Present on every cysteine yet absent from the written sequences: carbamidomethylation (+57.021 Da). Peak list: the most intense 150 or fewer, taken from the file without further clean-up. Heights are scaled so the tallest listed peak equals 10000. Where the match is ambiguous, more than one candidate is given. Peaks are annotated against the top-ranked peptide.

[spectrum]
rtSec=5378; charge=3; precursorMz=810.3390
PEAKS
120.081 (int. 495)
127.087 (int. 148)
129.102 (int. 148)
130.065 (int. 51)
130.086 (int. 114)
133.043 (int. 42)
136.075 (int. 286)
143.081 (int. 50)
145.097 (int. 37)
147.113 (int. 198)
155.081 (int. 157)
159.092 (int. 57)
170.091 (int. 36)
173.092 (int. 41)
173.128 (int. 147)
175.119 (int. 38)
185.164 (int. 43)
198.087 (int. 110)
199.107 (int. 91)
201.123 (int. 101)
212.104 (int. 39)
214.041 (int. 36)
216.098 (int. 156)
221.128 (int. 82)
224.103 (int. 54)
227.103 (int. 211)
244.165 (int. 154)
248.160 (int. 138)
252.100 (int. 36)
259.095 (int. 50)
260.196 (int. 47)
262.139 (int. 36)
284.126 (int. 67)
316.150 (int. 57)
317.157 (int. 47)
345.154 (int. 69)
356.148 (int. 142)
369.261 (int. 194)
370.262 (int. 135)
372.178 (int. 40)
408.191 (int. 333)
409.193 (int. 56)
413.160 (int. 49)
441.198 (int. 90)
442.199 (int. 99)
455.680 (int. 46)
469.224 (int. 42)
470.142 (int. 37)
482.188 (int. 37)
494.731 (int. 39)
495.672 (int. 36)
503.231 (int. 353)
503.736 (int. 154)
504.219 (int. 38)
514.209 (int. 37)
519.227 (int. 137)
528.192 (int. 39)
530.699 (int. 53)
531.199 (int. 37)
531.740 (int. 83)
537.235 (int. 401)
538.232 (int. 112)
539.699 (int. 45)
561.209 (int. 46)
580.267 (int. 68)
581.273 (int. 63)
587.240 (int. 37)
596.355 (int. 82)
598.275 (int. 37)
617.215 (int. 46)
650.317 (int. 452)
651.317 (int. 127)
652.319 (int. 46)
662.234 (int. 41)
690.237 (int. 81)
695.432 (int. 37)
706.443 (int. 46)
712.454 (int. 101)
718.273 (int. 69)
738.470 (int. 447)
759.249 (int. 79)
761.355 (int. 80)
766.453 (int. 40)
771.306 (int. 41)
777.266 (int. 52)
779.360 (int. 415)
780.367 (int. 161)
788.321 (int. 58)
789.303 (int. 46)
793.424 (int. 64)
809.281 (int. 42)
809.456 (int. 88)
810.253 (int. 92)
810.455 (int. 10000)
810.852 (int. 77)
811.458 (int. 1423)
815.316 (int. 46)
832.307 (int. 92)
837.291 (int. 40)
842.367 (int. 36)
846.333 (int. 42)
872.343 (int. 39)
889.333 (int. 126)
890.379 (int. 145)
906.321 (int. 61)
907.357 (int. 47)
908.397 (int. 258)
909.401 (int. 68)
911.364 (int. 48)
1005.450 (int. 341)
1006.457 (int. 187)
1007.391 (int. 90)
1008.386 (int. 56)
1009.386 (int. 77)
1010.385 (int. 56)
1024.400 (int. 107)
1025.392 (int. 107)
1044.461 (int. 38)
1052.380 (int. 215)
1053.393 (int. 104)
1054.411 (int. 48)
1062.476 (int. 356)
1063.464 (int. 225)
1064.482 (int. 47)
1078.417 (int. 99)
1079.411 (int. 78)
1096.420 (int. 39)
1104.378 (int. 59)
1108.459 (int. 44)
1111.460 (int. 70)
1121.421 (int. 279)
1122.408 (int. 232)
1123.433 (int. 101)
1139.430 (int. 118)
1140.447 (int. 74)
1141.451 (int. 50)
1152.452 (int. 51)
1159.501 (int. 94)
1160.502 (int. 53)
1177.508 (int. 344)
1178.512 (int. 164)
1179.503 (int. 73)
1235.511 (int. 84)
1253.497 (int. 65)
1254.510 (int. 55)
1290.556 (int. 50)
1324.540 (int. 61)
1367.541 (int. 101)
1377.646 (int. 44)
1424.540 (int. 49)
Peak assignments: y1 +K (147.113) | y2 +T (248.160) | y3 +C (408.191) | y4 +E (537.235) | y5 +I (650.317) | y6 +E (779.360) | y7 +E (908.397) | y8 +P (1005.450) | y8 2+ (503.231) | y9 +G (1062.476) | y9 2+ (531.740) | y10 +D (1177.508) | y12 +SL (1377.646) | b2 +[Carbamyl]-AT (216.098) | b7 (832.307) | b8 +G (889.333) | b9 +Y (1052.380) | b10 +S (1139.430) | b12 +LD (1367.541) | b13 +G (1424.540) | y1-H2O (129.102) | y1-NH3 (130.086) | y4-H2O (519.227) | y6-H2O (761.355) | y7-H2O (890.379) | y9-H2O (1044.461) | y10-H2O (1159.501) | y18-NH3 2+ (1025.392) | b2-H2O (198.087) | b3-H2O (345.154) | b10-H2O (1121.421) | b10-H2O 2+ (561.209) | a9 (1024.400) | internal GP-CO (127.087) | internal GP (155.081) | internal SL-CO (173.128) | internal PE-CO (199.107) | internal SL (201.123) | internal PE (227.103) | internal EE (259.095) | internal GPE (284.126) | internal SLD (316.150) | internal PEE (356.148) | internal EEI (372.178) | internal GCHD (470.142) | internal PEEIE (598.275) | imm(F) (120.081) | imm(C(cam)) (133.043) | imm(Y) (136.075) | y3 isotope (409.193) | y8 2+ isotope (503.736) | y5 isotope (651.317) | y5 2nd isotope (652.319) | y6 isotope (780.367) | y7 isotope (909.401) | y8 isotope (1006.457) | y10-H2O isotope (1160.502) | y10 isotope (1178.512)
Suggested sequence: [Carbamyl]-ATFGCHDGYSLDGPEEIECTK (0.70)
Measured neutral mass: 2427.995 Da

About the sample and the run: This sample is of Homo sapiens origin. The study compares the secreted proteome of human bone marrow mesenchymal stromal cells with that of leukocyte- and platelet-rich fibrin, an established growth-factor therapy, in the context of wound healing and regeneration. Conditioned media from three donors per group were analysed by label-free quantitative proteomics, with an additional pooled sample per group. Experimental condition: material: L-PRF conditioned medium; extract: conditioned medium, 3 kDa ultrafiltration. The protein sample was treated with trypsin for digestion. Mass spectrometer: LTQ Orbitrap Elite. Fragmentation method: HCD.